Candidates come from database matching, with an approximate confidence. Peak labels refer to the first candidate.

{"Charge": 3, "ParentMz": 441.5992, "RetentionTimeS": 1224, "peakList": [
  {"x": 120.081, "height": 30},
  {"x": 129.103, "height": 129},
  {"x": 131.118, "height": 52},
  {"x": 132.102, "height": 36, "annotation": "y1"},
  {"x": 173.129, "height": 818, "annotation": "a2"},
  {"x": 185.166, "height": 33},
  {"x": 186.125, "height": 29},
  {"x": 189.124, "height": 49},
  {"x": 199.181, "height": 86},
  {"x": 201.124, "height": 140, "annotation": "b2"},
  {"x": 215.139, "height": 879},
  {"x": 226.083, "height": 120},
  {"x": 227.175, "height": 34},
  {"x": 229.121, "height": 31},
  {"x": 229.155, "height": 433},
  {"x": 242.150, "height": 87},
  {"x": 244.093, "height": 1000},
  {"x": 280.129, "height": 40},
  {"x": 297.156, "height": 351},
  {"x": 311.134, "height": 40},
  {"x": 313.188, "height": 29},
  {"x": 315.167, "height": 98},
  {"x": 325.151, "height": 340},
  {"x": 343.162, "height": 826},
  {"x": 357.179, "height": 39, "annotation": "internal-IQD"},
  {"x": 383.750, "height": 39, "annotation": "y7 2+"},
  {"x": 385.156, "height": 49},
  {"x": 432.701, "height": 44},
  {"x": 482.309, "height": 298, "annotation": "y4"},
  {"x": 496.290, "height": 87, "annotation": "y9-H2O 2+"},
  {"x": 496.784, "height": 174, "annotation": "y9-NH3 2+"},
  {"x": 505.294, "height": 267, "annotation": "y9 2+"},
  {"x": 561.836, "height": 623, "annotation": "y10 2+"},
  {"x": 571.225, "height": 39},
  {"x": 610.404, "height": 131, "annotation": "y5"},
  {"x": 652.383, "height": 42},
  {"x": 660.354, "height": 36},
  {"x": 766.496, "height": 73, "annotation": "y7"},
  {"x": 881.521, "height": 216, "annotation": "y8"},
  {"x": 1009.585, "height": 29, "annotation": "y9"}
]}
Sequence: SIIQDGVKPPRL (prob. 0.99)
Molecular formula: C59H103N17O17
Measured neutral mass: 1321.776 Da

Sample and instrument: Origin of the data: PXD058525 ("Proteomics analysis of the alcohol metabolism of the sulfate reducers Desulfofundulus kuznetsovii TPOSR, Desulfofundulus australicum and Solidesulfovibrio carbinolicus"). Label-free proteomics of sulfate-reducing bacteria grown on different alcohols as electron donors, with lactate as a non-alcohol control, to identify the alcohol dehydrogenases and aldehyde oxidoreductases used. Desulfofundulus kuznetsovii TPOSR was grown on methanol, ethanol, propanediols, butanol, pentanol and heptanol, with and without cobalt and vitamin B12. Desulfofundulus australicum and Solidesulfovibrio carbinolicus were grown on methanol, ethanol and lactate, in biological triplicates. Conditions of this sample: organism: Desulfofundulus kuznetsovii; strain: TPOSR; material: cells; genotype: wild type; treatment: electron donor: lactate (control); dose: 20 mM; time: mid-exponential phase; setting: 55 °C. Digested with trypsin. The mass spectrometer used was Orbitrap Exploris 480, with HCD as the fragmentation method.